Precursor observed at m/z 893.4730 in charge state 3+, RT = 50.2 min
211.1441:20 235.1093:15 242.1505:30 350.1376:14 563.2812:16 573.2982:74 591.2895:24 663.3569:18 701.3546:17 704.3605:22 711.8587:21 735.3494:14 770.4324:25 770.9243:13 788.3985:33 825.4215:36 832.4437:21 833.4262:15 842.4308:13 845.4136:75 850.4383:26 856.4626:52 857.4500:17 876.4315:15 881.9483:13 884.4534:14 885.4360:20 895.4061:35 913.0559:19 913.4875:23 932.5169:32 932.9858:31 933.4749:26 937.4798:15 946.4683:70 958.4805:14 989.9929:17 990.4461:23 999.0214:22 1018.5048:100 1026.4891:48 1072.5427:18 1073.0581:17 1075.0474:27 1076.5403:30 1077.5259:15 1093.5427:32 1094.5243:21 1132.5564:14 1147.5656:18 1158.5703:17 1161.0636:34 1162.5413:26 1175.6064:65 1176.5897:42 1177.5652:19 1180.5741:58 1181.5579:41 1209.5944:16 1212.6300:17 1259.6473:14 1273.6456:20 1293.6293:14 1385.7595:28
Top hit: VGEALVSH[+57.0215]PEVPLISFTGSQPTAER (less likely, 30%)
Observed mass: 2677.397 Da
What each peak is: 573.2982 -> y5, 701.3546 -> y6, 788.3985 -> y7, 832.4437 -> b8-H2O, 845.4136 -> y8, 850.4383 -> b8, 857.4500 -> y16-H2O++, 946.4683 -> y9, 1076.5403 -> b10, 1093.5427 -> y10, 1162.5413 -> y11-H2O, 1175.6064 -> b11, 1180.5741 -> y11, 1293.6293 -> y12, 1385.7595 -> b13

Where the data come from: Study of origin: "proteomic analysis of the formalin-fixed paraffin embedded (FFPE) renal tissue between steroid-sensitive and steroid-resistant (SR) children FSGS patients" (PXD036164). The sample was prepared from Homo sapiens. The sample: material: kidney biopsy, formalin-fixed paraffin-embedded; clinical group: focal segmental glomerulosclerosis (children). Enzyme used for proteolysis: trypsin. Peptides were fragmented with HCD and the spectra were recorded on Q Exactive HF.